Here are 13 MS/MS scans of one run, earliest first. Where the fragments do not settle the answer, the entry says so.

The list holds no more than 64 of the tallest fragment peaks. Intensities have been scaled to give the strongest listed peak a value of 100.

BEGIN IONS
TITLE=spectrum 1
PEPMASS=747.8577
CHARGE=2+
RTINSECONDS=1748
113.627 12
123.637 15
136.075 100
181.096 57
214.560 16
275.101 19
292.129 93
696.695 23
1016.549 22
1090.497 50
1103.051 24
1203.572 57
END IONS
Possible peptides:
#1 YQINNEQEESIK: low
Fragment matches:
mz,ion
136.08,imm Y
275.10,b2-17
292.13,b2
1090.50,y9
1203.57,y10

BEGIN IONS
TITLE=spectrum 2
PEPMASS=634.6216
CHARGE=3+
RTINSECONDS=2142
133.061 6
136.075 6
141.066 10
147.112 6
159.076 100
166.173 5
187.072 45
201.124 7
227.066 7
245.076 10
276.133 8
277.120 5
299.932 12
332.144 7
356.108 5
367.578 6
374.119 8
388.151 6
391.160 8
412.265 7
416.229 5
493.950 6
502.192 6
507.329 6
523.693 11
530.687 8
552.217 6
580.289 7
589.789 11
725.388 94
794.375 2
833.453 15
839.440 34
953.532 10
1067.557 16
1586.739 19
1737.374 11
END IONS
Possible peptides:
#1 DAEDEFQDLNPSEHKK: fairly high
Backbone bonds with an ion: 7 of 15; From protein: PiggyBac transposable element-derived protein domain-containing protein (GSPATT00016627001, A0DFJ7); Position in protein: 18-33; Organism: Paramecium tetraurelia
Fragment matches:
mz,ion
147.11,y1
159.08,a2
187.07,b2
227.07,int ED-18
245.08,int ED
276.13,int FQ
277.12,int EF
356.11,int EDE-18
374.12,int EDE
391.16,int FQD
412.27,y3
589.79,y10-17^2
725.39,y6
839.44,y7
1067.56,y9
1586.74,y13

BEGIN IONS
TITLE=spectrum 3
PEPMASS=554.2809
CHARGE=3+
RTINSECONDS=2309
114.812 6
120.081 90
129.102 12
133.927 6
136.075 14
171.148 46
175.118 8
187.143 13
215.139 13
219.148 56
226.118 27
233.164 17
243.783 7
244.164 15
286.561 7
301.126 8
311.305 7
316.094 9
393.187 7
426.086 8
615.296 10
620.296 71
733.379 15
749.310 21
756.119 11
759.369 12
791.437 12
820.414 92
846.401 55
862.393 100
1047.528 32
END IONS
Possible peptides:
#1 VVDYHNISITENTR: fairly high
Backbone bonds with an ion: 5 of 13
Fragment matches:
mz,ion
136.08,imm Y
171.15,a2
175.12,y1
620.30,y5
733.38,y6
820.41,y7
1047.53,y9

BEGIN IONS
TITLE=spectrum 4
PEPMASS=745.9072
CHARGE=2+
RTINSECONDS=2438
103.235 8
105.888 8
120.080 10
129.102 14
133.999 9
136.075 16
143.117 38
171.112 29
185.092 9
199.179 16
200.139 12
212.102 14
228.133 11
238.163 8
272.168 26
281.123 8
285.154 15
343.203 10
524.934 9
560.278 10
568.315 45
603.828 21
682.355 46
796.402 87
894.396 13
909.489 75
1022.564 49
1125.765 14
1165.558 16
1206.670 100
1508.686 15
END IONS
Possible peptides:
#1 AVNPSLLNNPQAPR: high
Backbone bonds with an ion: 9 of 13; From protein: Ubiquitin-like domain-containing protein (GSPATT00028334001, A0BFI2); Position in protein: 103-116; Organism: Paramecium tetraurelia
Fragment matches:
mz,ion
143.12,a2
171.11,b2
185.09,int PS
200.14,int LN-28
212.10,int NP
228.13,int LN
272.17,y2
285.15,b3
343.20,y3
568.32,y5
603.83,y11^2
682.36,y6
796.40,y7
909.49,y8
1022.56,y9
1206.67,y11

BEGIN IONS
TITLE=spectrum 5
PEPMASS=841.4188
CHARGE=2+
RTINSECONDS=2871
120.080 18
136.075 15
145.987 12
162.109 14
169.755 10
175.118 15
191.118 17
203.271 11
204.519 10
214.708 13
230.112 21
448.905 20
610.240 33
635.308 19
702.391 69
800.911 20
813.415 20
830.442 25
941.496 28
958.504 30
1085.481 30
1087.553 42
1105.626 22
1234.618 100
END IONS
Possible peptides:
#1 FATQFEQQSGGLNVR: fairly high
Backbone bonds with an ion: 6 of 14
Fragment matches:
mz,ion
120.08,imm F
175.12,y1
191.12,a2
230.11,int TQ
702.39,y7
813.42,y8-17
830.44,y8
941.50,y9-17
958.50,y9
1087.55,y10
1234.62,y11

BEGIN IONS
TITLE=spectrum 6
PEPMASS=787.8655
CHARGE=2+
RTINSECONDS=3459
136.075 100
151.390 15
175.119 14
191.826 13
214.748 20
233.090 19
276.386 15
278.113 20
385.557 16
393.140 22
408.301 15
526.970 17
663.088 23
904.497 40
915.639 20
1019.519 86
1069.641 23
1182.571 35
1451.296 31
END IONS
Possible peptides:
#1 YNDYDFQNINIR: fairly high
Backbone bonds with an ion: 5 of 11
Fragment matches:
mz,ion
136.08,imm Y
175.12,y1
278.11,b2
393.14,b3
904.50,y7
1019.52,y8
1182.57,y9

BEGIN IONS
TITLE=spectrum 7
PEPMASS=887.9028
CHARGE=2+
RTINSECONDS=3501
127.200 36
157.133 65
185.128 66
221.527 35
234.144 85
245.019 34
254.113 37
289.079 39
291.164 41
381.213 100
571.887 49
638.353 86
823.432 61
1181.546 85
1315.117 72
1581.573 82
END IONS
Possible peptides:
#1 ALFDM[Oxidation]DQDGQGTVFSK: fairly high
Backbone bonds with an ion: 6 of 15
Fragment matches:
mz,ion
157.13,a2
185.13,b2
234.14,y2
381.21,y3
638.35,y6
823.43,y8
1181.55,y11

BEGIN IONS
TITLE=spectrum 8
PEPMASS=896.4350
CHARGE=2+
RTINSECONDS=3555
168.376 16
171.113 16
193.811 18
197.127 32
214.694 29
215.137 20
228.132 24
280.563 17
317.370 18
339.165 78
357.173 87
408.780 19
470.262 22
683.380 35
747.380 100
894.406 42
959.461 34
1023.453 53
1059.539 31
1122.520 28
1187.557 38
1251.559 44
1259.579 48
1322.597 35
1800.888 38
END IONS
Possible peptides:
#1 EINLAEVEM[Oxidation]PGLM[Oxidation]SAR: fairly high
Backbone bonds with an ion: 7 of 15; From protein: Adenosylhomocysteinase (GSPATT00004317001, A0BCF6); Position in protein: 20-35; Organism: Paramecium tetraurelia
Fragment matches:
mz,ion
171.11,int GL
215.14,a2
228.13,int IN
339.17,b3-18
357.17,b3
470.26,b4
683.38,y7-64
747.38,y7
894.41,y8
1023.45,y9
1122.52,y10
1187.56,y11-64
1251.56,y11
1322.60,y12

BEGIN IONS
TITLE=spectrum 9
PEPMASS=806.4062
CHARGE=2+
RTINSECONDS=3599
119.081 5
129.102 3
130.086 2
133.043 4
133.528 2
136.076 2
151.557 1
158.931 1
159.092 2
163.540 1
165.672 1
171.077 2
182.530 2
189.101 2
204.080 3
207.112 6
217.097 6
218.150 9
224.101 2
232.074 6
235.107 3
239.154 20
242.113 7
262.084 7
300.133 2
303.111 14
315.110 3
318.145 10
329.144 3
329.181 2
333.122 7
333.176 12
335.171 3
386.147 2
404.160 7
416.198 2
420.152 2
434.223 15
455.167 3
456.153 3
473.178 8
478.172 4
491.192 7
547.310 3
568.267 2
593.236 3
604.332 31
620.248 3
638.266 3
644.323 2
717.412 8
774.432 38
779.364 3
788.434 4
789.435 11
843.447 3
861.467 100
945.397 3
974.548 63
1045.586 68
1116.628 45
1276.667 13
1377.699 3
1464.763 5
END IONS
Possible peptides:
#1 FSTC[Carbamidomethyl]AAISGIGLTDAK: high
Backbone bonds with an ion: 13 of 15
Fragment matches:
mz,ion
129.10,y1-18
130.09,y1-17
133.04,imm C(cam)
204.08,int C[Carbamidomethyl]A-28
207.11,a2
217.10,b2-18
218.15,y2
232.07,int C[Carbamidomethyl]A
235.11,b2
262.08,int TC[Carbamidomethyl]
303.11,int C[Carbamidomethyl]AA
315.11,int TC[Carbamidomethyl]A-18
318.15,b3-18
329.18,int AISG
333.12,int TC[Carbamidomethyl]A
333.18,y3
404.16,int TC[Carbamidomethyl]AA
416.20,int C[Carbamidomethyl]AAI
420.15,int STC[Carbamidomethyl]A
434.22,y4
478.17,b4-18
547.31,y5
604.33,y6
620.25,b6-18
638.27,b6
717.41,y7
774.43,y8
843.45,y9-18
861.47,y9
974.55,y10
1045.59,y11
1116.63,y12
1276.67,y13
1377.70,y14

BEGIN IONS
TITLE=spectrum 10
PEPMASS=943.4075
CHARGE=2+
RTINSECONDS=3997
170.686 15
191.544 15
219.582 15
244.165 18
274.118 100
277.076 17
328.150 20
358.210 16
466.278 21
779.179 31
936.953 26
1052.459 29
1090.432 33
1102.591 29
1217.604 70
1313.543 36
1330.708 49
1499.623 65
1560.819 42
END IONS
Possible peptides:
#1 SWIWTC[Carbamidomethyl]YDASDEQPK: fairly high
Backbone bonds with an ion: 5 of 14
Fragment matches:
mz,ion
244.17,y2
274.12,b2
1052.46,y9
1313.54,y11
1499.62,y12

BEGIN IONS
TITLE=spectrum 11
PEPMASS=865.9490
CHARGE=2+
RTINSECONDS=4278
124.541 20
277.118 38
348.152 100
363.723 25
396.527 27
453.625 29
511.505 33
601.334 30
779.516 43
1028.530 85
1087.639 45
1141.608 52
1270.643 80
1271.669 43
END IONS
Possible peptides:
#1 FEAIELC[Carbamidomethyl]GPILQQGR: fairly high
Backbone bonds with an ion: 6 of 14
Fragment matches:
mz,ion
277.12,b2
348.15,b3
601.33,y5
1028.53,y9
1141.61,y10
1270.64,y11

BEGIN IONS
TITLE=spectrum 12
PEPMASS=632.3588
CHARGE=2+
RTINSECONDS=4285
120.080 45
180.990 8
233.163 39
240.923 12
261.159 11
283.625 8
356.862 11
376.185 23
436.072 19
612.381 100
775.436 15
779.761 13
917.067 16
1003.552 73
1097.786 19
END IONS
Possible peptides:
#1 FIDLYPGAIVR: fairly high
Backbone bonds with an ion: 4 of 10
Fragment matches:
mz,ion
120.08,imm F
233.16,a2
261.16,b2
376.19,b3
612.38,y6
775.44,y7
1003.55,y9

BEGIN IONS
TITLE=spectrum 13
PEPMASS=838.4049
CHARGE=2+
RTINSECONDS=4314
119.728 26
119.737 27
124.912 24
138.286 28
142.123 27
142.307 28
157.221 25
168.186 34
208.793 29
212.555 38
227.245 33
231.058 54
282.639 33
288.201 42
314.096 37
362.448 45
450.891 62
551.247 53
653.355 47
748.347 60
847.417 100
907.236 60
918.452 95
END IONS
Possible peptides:
#1 DDTIEALAVSEEDIR: fairly high
Backbone bonds with an ion: 5 of 14
Fragment matches:
mz,ion
231.06,b2
288.20,y2
314.10,b3-18
748.35,y6
847.42,y7
918.45,y8

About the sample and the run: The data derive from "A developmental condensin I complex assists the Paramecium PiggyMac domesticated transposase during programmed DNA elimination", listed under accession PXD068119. Origin (species): Paramecium tetraurelia. Protease: trypsin. Data acquired on timsTOF Pro 2.